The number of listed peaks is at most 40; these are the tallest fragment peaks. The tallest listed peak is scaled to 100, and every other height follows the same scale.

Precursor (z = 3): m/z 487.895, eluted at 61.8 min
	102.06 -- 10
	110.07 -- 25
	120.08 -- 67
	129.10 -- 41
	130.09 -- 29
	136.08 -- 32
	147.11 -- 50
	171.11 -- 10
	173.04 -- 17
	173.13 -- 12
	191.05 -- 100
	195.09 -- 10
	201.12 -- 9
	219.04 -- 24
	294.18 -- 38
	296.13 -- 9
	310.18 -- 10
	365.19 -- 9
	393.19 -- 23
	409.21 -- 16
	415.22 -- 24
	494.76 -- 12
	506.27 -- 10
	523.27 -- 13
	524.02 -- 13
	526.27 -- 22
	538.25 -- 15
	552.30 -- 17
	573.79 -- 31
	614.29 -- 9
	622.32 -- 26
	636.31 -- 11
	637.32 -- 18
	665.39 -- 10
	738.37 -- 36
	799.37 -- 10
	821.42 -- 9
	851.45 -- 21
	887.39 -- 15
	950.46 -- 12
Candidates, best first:
* DCPTGHLTVDEFK: 0.99
Mods: none
Elemental formula: C63H96N16O22S
Calculated monoisotopic mass: 1460.6606 Da
Matched intensity: 75%
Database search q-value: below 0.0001
Protein match: Hippocalcin-like protein 1 (Hpcal1, P62748)
Species: Mus musculus
Peak identities:
147.11: y1
294.18: y2
538.25: y4
637.32: y5
738.37: y6
851.45: y7
494.76: y8^2+
523.27: y9^2+
573.79: y10^2+
622.32: y11^2+
415.22: y11^3+
219.04: b2
129.10: y1-H2O
130.09: y1-NH3
191.05: a2
173.13: int. TV-CO
195.09: int. GH
201.12: int. TV
296.13: int. TGH
393.19: int. PTGH
506.27: int. PTGHL
102.06: E immonium
110.07: H immonium
120.08: F immonium

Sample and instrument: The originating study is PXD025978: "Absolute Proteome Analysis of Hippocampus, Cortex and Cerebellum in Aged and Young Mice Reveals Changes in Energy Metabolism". organism=Mus musculus. Conditions of this sample: strain: C57BL/10J; extract: SDS lysate, MED FASP LysC and trypsin digest. The digestion used trypsin. Mass spectrometer: Q Exactive HF. Fragmentation method: HCD.